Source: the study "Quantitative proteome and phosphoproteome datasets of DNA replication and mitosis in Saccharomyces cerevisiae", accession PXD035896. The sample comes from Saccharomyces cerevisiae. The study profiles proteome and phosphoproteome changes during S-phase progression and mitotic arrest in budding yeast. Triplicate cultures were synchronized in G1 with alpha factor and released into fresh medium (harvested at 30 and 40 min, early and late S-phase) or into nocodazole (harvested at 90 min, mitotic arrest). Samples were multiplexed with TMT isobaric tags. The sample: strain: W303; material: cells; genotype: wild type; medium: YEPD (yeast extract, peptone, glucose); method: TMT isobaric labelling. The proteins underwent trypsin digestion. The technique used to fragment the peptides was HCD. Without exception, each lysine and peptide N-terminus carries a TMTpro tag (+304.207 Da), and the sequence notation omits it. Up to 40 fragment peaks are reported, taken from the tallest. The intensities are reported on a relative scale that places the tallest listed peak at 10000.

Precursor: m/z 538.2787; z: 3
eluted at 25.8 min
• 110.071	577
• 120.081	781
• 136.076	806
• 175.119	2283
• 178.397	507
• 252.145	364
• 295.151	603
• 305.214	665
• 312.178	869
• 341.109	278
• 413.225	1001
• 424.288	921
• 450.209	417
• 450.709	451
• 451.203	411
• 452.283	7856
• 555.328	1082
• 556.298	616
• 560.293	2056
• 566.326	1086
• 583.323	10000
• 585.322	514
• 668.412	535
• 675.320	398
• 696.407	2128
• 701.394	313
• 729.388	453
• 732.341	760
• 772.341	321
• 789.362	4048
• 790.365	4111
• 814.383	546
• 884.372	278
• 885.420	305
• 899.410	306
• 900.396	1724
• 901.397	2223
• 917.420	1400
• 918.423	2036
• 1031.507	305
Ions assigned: 175.119 [y1+ +R]; 312.178 [y2+ +H]; 413.225 [y3+ +T]; 560.293 [y4+ +F]; 675.320 [y5+ +D]; 732.341 [y6+ +G]; 789.362 [y7+ +G]; 917.420 [y8+ +Q]; 452.283 [b1+ +F]; 583.323 [b2+ +M]; 696.407 [b3+ +I]; 295.151 [y2-NH3+]; 772.341 [y7-NH3+]; 899.410 [y8-H2O+]; 900.396 [y8-NH3+]; 450.209 [y8-H2O++]; 424.288 [a1+]; 555.328 [a2+]; 668.412 [a3+]; 110.071 [Imm-H]; 120.081 [Imm-F]; 305.214 [cleaved tag]; 450.709 [y8-H2O++ M+1]; 790.365 [y7+ M+1]
ID: FMIQGGDFTHR
Confidence in the match: 99%
Modifications: only the fixed ones
Elemental formula: C66[13C]7H110N18[15N]2O19S
Monoisotopic mass: 1611.8152 Da
Precursor mass error: -0.6 ppm
Matched intensity: 80%
Bond coverage: 10 of 10
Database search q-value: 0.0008
Precursor neutral mass: 1611.814 Da
Peptide ends: one end was not made by the enzyme
Residues whose order the peaks leave open: none